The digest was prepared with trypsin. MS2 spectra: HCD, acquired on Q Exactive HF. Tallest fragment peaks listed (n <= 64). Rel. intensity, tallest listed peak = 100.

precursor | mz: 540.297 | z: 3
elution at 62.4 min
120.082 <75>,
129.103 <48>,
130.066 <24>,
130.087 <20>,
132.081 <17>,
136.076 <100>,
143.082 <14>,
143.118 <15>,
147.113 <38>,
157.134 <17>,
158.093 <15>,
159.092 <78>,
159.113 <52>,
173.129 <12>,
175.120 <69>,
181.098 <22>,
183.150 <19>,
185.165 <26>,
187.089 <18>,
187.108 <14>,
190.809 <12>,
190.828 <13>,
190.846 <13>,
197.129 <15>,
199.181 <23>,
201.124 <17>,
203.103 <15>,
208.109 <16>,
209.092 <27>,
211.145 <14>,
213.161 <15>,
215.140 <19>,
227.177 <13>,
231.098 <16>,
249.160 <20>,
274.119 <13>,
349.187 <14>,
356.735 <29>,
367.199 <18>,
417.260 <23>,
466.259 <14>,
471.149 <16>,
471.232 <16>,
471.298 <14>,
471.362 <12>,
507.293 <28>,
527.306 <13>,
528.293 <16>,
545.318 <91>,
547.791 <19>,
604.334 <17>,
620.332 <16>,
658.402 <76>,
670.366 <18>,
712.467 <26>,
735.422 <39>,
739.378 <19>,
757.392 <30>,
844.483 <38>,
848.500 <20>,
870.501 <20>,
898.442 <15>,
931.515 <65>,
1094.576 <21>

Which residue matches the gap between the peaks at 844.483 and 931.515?
The distance between the peaks is 87.032, which fits the residue mass of serine (S), 87.032.

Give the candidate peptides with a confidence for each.
QPSVIYSWIQNKR (prob. 0.99)

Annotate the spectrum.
{"136.076": "imm(Y)", "158.093": "y1-NH3", "159.092": "imm(W)", "159.113": "int SV-CO", "175.120": "y1", "185.165": "int VI-CO", "187.108": "int SV", "208.109": "b2-H2O", "209.092": "b2-NH3", "213.161": "int VI", "274.119": "int SW", "417.260": "y3", "466.259": "y7++", "507.293": "b5-H2O", "527.306": "y4-H2O", "528.293": "y4-NH3", "545.318": "y4", "547.791": "y8++", "604.334": "y9++", "658.402": "y5", "670.366": "b6-H2O", "757.392": "b7-H2O", "844.483": "y6", "931.515": "y7", "1094.576": "y8"}

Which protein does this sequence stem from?
Nucleoporin NDC1 (NDC1, Q9BTX1), residues 514 to 526.

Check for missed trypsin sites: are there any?
1 found, after K12.

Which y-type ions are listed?
y1, y3, y4, y5, y6, y7, y8 and y9.

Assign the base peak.
m/z 136.076 represents imm(Y), namely the immonium ion of tyrosine.